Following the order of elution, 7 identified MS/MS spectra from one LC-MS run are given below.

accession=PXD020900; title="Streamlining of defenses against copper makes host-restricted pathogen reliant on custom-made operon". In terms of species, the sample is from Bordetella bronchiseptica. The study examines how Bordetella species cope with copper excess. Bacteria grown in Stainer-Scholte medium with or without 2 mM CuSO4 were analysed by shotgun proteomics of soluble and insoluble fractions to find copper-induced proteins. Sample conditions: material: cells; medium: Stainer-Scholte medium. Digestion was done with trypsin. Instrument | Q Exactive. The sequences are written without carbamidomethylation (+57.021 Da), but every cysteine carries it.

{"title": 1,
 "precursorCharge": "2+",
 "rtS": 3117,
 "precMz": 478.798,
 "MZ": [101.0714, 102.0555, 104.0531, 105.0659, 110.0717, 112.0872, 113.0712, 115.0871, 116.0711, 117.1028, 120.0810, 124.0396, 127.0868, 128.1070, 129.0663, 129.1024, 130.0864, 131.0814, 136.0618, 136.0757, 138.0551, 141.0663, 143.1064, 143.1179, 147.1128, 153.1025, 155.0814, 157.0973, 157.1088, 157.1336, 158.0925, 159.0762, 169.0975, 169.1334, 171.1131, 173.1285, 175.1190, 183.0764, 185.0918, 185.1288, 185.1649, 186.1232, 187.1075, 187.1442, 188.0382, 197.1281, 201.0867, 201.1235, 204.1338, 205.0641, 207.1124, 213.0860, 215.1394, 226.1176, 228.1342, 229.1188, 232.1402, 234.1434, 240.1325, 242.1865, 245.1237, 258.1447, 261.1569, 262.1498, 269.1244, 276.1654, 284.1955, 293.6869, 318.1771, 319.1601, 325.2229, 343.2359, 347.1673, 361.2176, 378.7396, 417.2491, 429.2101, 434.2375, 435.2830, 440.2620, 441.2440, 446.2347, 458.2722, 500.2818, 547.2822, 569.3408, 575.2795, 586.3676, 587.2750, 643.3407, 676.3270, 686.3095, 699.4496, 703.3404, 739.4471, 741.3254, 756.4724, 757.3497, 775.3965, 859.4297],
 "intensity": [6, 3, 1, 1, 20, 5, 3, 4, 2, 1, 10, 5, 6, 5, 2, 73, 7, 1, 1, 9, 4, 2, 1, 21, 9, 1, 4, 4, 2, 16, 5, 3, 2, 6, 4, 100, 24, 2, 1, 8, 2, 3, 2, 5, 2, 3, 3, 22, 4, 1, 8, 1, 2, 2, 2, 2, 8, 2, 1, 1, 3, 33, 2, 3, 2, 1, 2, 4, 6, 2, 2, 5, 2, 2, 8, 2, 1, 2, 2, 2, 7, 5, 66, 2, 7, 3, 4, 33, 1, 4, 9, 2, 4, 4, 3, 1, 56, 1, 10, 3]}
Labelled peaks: 175.1190 y1 +R | 262.1498 y2 +S | 361.2176 y3 +V | 458.2722 y4 +P | 586.3676 y5 +K | 293.6869 y5++ | 699.4496 y6 +I | 756.4724 y7 +G | 378.7396 y7++ | 435.2830 y8++ +I | 201.1235 b2 +SI | 258.1447 b3 +G | 157.1088 y1-H2O | 158.0925 y1-NH3 | 245.1237 y2-NH3 | 440.2620 y4-H2O | 441.2440 y4-NH3 | 569.3408 y5-NH3 | 739.4471 y7-NH3 | 240.1325 b3-H2O | 173.1285 a2 | 143.1179 internal IG-CO | 169.0975 internal VS-H2O | 169.1334 internal PV-CO | 171.1131 internal IG | 187.1075 internal VS | 197.1281 internal PV | 242.1865 internal IK | 284.1955 internal IGI | 325.2229 internal KPV | 112.0872 imm. R-NH3
Top hit: SIGIKPVSR, almost certain, 99%

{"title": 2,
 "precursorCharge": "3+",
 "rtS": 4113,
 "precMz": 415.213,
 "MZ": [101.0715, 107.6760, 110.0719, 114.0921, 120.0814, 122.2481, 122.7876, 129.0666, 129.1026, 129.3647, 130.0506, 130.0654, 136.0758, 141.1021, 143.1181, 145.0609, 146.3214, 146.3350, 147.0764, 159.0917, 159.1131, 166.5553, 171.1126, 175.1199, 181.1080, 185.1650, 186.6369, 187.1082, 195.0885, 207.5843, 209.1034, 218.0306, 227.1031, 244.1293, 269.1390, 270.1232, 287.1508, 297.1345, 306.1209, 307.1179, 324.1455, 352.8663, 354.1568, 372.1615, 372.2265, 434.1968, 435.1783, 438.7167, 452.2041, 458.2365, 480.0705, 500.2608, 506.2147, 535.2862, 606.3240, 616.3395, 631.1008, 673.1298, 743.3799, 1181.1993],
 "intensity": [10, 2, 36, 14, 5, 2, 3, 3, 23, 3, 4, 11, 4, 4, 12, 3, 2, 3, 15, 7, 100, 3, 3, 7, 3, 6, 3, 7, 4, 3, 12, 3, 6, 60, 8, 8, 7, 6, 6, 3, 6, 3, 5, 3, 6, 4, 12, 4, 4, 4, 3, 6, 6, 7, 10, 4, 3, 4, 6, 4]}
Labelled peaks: 147.0764 y1 +Q | 244.1293 y2 +P | 372.2265 y3 +K | 535.2862 y4 +Y | 606.3240 y5 +A | 743.3799 y6 +H | 187.1082 b2 +SV | 129.0666 y1-H2O | 130.0506 y1-NH3 | 227.1031 y2-NH3 | 159.1131 a2 | 181.1080 internal HA-CO | 209.1034 internal HA | 324.1455 internal WH | 452.2041 internal QWH | 500.2608 internal HAYK | 101.0715 imm. Q | 110.0719 imm. H | 136.0758 imm. Y | 159.0917 imm. W
Top hit: SVQWHAYKPQ, almost certain, 99%

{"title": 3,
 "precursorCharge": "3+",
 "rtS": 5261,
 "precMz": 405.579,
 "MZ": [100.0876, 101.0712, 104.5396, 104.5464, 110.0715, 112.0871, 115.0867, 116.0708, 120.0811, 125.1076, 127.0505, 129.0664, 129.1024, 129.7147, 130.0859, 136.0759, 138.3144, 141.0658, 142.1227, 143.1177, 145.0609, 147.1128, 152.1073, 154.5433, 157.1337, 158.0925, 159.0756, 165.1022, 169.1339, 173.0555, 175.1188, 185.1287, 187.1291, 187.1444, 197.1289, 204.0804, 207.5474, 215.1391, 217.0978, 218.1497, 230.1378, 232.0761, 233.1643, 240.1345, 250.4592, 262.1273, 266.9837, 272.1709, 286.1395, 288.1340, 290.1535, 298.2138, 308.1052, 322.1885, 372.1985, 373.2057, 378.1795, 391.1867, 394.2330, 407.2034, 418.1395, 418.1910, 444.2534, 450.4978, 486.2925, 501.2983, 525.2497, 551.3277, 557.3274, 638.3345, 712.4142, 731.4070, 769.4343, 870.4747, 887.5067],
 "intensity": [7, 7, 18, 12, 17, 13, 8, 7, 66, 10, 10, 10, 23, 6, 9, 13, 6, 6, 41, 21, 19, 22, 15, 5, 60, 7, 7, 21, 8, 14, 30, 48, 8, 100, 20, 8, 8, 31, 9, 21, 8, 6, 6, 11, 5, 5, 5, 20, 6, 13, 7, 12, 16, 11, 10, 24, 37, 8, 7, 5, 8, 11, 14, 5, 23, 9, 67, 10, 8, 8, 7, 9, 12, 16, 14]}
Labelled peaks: 175.1188 y1 +R | 272.1709 y2 +P | 887.5067 y8 | 444.2534 y8++ | 551.3277 y10++ +TI | 215.1391 b2 +LT | 486.2925 b5 +ITG | 158.0925 y1-NH3 | 712.4142 y6-NH3 | 870.4747 y8-NH3 | 197.1289 b2-H2O | 187.1444 a2 | 373.2057 internal TITG | 112.0871 imm. R-NH3
Top hit: LTITGSTLRPR, almost certain, 98%

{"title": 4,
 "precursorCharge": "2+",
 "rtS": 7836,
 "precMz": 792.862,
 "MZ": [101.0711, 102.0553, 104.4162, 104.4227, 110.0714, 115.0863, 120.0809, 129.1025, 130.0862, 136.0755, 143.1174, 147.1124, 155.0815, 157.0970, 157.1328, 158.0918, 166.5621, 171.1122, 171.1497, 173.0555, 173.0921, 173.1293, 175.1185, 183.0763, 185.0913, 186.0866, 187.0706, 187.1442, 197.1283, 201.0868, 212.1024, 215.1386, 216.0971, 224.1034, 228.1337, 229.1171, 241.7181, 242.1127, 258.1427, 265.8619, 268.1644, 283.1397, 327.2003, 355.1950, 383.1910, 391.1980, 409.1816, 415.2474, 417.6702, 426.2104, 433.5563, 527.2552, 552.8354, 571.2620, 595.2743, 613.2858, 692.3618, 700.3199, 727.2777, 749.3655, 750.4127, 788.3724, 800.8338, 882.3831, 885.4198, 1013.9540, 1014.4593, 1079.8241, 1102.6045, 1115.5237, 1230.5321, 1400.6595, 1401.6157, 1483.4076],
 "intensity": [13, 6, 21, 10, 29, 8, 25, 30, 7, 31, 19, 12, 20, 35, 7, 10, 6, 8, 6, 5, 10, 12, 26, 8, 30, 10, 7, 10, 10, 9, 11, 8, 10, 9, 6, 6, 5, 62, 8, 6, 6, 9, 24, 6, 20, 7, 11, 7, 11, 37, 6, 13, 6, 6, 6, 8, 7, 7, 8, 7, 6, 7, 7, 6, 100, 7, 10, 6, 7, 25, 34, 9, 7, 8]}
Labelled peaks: 175.1185 y1 +R | 426.2104 y4 +PD[Dehydrated]G | 527.2552 y5 +T | 788.3724 y7 +NF | 885.4198 y8 +P | 1014.4593 y9 +E | 1115.5237 y10 +T | 1230.5321 y11 +D | 1400.6595 y13 +GI | 749.3655 y14++ +P | 185.0913 b2 +SP | 242.1127 b3 +G | 355.1950 b4 +I | 571.2620 b6 +DT | 700.3199 b7 +E | 158.0918 y1-NH3 | 409.1816 y4-NH3 | 224.1034 b3-H2O | 157.0970 a2 | 327.2003 a4 | 143.1174 internal GI-CO | 155.0815 internal PG | 171.1122 internal GI | 212.1024 internal PN | 229.1171 internal ID | 268.1644 internal PGI | 383.1910 internal PGID | 613.2858 internal PGIDTE | 102.0553 imm. E | 120.0809 imm. F
Top hit: SPGIDTEPNFTPD[Dehydrated]GR, highly likely, 85%

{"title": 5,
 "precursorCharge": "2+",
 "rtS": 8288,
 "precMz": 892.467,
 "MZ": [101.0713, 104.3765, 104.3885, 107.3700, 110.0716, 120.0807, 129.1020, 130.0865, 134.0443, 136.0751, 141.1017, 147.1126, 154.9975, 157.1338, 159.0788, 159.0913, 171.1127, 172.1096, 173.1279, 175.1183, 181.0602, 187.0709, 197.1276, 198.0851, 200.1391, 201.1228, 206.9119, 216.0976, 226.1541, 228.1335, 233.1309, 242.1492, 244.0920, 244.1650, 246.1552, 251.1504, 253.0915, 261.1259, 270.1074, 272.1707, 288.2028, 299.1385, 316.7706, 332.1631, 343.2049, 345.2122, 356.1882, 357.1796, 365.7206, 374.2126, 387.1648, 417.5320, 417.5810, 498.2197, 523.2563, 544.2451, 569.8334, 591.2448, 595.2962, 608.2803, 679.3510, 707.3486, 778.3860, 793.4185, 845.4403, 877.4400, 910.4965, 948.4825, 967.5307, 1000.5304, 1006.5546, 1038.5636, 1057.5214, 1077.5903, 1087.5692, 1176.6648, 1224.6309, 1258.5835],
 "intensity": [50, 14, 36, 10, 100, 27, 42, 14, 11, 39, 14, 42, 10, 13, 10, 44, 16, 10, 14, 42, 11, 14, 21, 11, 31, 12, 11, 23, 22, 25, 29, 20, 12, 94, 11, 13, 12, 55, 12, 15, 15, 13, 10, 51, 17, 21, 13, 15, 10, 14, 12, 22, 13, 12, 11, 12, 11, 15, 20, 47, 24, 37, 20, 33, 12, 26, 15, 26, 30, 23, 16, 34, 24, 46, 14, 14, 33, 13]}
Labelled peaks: 175.1183 y1 +R | 272.1707 y2 +P | 343.2049 y3 +A | 910.4965 y9 | 967.5307 y10 +G | 1038.5636 y11 +A | 1224.6309 y13 +GE | 261.1259 b2 +M[Oxidation]L | 332.1631 b3 +A | 197.1276 b2-CH4SO | 233.1309 a2 | 101.0713 imm. Q
Top hit: M[Oxidation]LALNGEAGPATAVQAPR as its M+1 isotope, highly likely, 95%

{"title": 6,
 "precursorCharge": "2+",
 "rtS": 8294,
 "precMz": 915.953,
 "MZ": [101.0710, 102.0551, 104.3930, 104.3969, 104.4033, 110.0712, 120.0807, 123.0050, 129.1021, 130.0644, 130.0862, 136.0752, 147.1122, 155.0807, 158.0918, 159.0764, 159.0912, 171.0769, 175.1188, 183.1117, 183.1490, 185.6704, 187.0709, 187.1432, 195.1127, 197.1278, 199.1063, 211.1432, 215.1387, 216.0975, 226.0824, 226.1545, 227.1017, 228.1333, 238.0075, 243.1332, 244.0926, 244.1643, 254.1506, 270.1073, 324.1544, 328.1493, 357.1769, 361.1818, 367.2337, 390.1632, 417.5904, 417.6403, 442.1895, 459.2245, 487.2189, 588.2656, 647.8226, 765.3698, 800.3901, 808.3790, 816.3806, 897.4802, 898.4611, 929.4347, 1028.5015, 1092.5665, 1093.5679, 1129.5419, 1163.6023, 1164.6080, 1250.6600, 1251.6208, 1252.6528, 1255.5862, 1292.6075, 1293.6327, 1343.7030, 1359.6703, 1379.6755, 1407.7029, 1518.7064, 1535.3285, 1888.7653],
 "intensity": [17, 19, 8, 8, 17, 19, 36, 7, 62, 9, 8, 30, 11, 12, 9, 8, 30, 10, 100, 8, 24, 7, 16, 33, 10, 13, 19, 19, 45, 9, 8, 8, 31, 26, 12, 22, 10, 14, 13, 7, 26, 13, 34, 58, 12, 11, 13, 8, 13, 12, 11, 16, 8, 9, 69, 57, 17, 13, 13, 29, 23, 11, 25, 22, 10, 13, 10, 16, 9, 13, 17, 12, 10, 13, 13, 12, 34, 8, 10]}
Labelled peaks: 175.1188 y1 +R | 361.1818 y3 +GE | 800.3901 y7 | 929.4347 y8 +E | 1028.5015 y9 +V | 1129.5419 y10 +T | 1292.6075 y11 +Y | 1518.7064 y13 +PE | 808.3790 y14++ +P | 215.1387 b2 +TL | 158.0918 y1-NH3 | 197.1278 b2-H2O | 187.1432 a2 | 324.1544 internal PPE | 390.1632 internal PEY | 487.2189 internal PPEY | 588.2656 internal PPEYT | 101.0710 imm. Q | 102.0551 imm. E | 136.0752 imm. Y
Top hit: TLPPEYTVEPVQDGER as its M+1 isotope, almost certain, 99%

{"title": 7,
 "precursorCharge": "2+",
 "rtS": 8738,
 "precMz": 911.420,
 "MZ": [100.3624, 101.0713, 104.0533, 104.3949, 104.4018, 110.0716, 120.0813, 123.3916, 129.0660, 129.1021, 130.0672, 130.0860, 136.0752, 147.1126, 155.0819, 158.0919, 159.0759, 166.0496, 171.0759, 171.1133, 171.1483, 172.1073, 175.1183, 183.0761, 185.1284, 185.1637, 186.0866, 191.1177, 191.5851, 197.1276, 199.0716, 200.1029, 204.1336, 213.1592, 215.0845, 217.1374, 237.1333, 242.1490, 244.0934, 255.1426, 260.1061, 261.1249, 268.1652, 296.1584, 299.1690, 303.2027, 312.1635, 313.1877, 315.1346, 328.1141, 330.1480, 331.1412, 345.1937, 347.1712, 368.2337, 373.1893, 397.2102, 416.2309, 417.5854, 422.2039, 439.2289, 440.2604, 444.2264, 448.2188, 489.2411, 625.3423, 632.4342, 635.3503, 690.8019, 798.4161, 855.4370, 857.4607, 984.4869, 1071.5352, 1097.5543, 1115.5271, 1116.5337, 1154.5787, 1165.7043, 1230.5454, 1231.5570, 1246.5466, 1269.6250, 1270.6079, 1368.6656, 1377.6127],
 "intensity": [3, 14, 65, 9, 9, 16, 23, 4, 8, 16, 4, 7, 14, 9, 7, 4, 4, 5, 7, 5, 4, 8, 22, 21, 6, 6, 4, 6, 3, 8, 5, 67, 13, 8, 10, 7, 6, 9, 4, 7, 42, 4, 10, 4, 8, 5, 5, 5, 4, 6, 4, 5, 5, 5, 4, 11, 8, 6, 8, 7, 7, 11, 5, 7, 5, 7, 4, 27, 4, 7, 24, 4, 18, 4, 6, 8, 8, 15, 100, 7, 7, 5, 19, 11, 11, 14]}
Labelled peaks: 147.1126 y1 +K | 204.1336 y2 +G | 303.2027 y3 +V | 440.2604 y4 +H | 625.3423 y6 +GQ | 1115.5271 y11 | 1230.5454 y12 +D | 1377.6127 y13 +F | 129.0660 b2 +GA | 260.1061 b3 +M | 373.1893 b4 +L | 444.2264 b5 +A | 129.1021 y1-H2O | 130.0860 y1-NH3 | 101.0713 a2 | 345.1937 a4 | 416.2309 a5 | 104.0533 imm. M | 110.0716 imm. H | 120.0813 imm. F | 1116.5337 y11 M+1 | 1231.5570 y12 M+1
Top hit: GAMLAFDGDNGFGQHVGK as its M+1 isotope, almost certain, 99%